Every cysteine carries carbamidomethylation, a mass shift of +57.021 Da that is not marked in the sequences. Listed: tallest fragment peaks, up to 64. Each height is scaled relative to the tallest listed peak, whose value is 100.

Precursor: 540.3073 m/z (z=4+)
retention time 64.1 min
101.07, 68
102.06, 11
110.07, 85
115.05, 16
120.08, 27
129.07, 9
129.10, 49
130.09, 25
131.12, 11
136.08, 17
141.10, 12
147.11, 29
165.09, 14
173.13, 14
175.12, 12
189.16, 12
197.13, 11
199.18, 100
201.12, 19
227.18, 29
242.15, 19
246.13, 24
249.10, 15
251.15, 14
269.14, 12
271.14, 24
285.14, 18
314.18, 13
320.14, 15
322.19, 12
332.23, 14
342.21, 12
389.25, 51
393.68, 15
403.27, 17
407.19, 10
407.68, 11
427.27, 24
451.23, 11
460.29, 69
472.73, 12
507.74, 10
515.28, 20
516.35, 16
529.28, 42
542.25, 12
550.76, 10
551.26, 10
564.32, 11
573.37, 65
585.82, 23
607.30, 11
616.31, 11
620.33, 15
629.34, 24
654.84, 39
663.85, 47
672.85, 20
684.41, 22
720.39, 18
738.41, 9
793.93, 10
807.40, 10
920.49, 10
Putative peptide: LLQEAHDLHLSSLQLAK[+114.0429]K
Certainty: secure, 99%
Modified residues: a diglycine remnant of ubiquitin on K17; Molecular formula: C95H160N28O29; Theoretical neutral mass: 2157.1906 Da; Precursor error: +4.4 ppm; From protein: Amyloid protein-binding protein 2 (APPBP2, Q92624); Protein positions: 402-419; Species: Homo sapiens; Precursor neutral mass: 2157.200 Da
Ion assignments: {"101.07": "immonium Q", "102.06": "immonium E", "110.07": "immonium H", "129.10": "y1-H2O", "130.09": "y1-NH3", "147.11": "y1", "173.13": "int LS-CO", "199.18": "a2", "201.12": "int LS", "227.18": "b2", "242.15": "int LQ", "251.15": "int LH", "314.18": "int AK[+114.0429]", "389.25": "y2", "427.27": "int LAK[+114.0429]", "460.29": "y3", "529.28": "b9^2+", "573.37": "y4", "585.82": "b10^2+", "620.33": "b11-H2O^2+", "629.34": "b11^2+", "663.85": "b12-H2O^2+", "672.85": "b12^2+", "684.41": "y5-NH3", "720.39": "b13-H2O^2+", "807.40": "b7", "920.49": "b8"}

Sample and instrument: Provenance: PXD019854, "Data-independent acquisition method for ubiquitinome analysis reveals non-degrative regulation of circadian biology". Sampled organism(s): Homo sapiens. Lysis in SDC buffer, reduction/alkylation, trypsin/LysC digestion; basic reversed-phase fractionation into 96 fractions concatenated into pools; K-ε-GG antibody diGly enrichment; nanoLC (50 cm C18) on Q Exactive HF-X, DDA Top12 HCD for library. Proteins were subjected to digestion with trypsin. Acquired with HCD fragmentation.